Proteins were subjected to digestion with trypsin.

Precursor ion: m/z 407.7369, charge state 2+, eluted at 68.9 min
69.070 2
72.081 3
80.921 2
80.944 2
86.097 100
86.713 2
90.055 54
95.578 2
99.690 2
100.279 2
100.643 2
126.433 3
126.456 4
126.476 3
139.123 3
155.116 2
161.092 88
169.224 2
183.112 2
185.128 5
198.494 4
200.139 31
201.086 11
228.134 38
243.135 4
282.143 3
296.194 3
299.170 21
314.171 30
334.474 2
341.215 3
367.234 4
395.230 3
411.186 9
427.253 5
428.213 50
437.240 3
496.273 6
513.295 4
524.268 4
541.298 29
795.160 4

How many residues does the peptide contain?
It contains 8 residues.

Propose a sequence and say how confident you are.
NLAELIAA 0.99

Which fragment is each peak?
86.097 [immonium L/I]; 90.055 [y1]; 161.092 [y2]; 185.128 [internal-LA]; 200.139 [a2]; 201.086 [internal-AE]; 228.134 [b2]; 243.135 [internal-EL]; 282.143 [b3-NH3]; 299.170 [b3]; 314.171 [internal-LAE]; 411.186 [b4-NH3]; 427.253 [internal-LAEL]; 428.213 [b4]; 524.268 [b5-NH3]; 541.298 [b5]

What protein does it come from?
BAR domain-containing protein (SMACR_12585, A0A8S9A0N5), residues 275 to 282.

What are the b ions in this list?
b2, b3, b4 and b5.

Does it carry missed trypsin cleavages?
It has none.